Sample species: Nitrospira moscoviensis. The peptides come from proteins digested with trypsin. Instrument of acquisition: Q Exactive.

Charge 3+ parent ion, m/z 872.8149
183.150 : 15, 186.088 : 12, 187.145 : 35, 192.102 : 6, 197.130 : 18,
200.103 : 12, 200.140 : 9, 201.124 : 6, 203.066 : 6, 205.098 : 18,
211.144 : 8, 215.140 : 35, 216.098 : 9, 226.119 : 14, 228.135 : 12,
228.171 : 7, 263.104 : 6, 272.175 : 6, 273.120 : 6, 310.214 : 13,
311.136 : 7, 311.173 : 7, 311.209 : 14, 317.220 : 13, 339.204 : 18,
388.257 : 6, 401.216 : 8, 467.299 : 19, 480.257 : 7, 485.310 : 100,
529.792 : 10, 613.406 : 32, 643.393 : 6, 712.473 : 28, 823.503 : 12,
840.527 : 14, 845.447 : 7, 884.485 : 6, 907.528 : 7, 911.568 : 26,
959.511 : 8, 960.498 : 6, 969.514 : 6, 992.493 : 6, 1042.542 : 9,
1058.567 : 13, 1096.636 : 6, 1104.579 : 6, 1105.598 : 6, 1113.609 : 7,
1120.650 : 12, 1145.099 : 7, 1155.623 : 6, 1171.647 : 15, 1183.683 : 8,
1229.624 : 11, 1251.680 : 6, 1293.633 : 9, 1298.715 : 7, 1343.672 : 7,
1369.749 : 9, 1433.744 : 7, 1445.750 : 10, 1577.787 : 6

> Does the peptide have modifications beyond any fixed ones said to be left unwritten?
Yes, namely oxidation on M5.

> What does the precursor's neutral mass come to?
2615.423 Da, calculated as (m/z − 1.00728) × 3.

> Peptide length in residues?
The peptide is 24 residues long.

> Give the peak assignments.
186.088 GQ internal; 187.145 a2; 197.130 b2-H2O; 200.103 QA internal; 200.140 IN-CO internal; 203.066 DS internal; 215.140 b2; 226.119 PAG internal; 228.135 IN internal; 228.171 VK internal; 263.104 FD internal; 273.120 SGQ internal; 310.214 b3-H2O; 317.220 y3; 339.204 PAGL internal; 388.257 y4; 480.257 b8(2+); 485.310 y5; 529.792 b9(2+); 613.406 y6; 712.473 y7; 823.503 y8-NH3; 840.527 y8; 907.528 y17(2+); 911.568 y9; 959.511 b8; 1058.567 b9; 1096.636 y11; 1145.099 y21(2+); 1171.647 b10; 1183.683 y12; 1298.715 y13; 1369.749 b12-CH4SO; 1433.744 b12; 1445.750 y14; 1577.787 b14

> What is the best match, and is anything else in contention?
LTINM[+15.9949]VDRVLFDSGQAQVKPAGLK
Estimated confidence: firm, 99%